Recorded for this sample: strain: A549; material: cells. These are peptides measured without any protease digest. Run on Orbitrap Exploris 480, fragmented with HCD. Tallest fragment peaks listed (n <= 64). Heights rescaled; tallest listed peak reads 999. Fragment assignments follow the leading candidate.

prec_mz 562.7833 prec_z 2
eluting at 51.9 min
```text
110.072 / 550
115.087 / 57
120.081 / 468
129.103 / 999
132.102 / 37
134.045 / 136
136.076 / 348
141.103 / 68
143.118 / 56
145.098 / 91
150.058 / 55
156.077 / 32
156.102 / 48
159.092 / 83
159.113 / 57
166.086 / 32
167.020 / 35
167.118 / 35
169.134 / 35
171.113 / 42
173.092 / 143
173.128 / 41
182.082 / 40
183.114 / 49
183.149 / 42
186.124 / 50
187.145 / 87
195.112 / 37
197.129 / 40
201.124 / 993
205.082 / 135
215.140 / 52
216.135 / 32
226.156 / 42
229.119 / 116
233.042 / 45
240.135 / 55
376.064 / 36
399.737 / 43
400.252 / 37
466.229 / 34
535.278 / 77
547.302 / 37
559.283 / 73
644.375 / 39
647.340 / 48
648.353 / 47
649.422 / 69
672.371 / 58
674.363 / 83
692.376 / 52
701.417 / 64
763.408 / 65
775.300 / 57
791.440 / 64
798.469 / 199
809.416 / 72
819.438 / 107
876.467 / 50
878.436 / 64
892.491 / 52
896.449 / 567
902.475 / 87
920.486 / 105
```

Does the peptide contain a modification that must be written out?
Nope.

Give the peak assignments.
120.081 immonium F | 134.045 y1 | 201.124 a2 | 205.082 y2 | 229.119 b2 | 559.283 b5 | 644.375 a6 | 672.371 b6 | 791.440 a7 | 809.416 y7 | 819.438 b7 | 878.436 y8-H2O | 892.491 a8 | 896.449 y8 | 902.475 b8-H2O | 920.486 b8

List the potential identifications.
DISSRIFTAD
Est. probability: 0.99

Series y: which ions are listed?
y1, y2, y7 and y8.

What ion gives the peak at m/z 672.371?
The ion b6 accounts for m/z 672.371: the first 6 residues (DISSRI), charge 1+.